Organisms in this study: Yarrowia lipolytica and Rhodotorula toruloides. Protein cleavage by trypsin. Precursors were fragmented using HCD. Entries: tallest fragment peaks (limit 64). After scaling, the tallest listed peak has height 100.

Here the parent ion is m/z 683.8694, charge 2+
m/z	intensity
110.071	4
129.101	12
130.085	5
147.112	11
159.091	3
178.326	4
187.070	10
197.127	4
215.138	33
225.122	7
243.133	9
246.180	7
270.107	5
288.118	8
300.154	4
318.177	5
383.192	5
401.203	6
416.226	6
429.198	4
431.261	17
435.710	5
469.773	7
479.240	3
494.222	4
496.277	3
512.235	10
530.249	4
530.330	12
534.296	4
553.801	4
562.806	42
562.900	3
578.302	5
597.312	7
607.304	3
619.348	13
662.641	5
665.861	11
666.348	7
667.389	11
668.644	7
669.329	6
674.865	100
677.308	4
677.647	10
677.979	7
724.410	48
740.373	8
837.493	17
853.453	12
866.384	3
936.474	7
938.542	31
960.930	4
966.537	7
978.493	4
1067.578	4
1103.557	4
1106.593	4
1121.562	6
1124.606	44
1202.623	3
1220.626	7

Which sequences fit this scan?
EIGETIGHVGQVK [very high, 99%]

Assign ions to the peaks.
110.071 imm. H, 129.101 y1-H2O, 130.085 y1-NH3, 147.112 y1, 187.070 int GE, 215.138 a2, 225.122 b2-H2O, 243.133 b2, 246.180 y2, 270.107 int GET-H2O, 288.118 int GET, 300.154 b3, 401.203 a4, 429.198 b4, 431.261 y4, 469.773 y9++, 512.235 b5-H2O, 530.249 b5, 530.330 y5, 534.296 y10++, 553.801 y11-H2O++, 562.806 y11++, 619.348 y12++, 667.389 y6, 674.865 p-H2O++, 724.410 y7, 837.493 y8, 936.474 b9, 938.542 y9, 1067.578 y10, 1103.557 b11-H2O, 1106.593 y11-H2O, 1121.562 b11, 1124.606 y11, 1202.623 b12-H2O, 1220.626 b12

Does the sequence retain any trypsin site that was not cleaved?
It has none.

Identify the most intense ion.
The ion p-H2O++ gives the peak at m/z 674.865; it corresponds to the whole peptide after loss of water.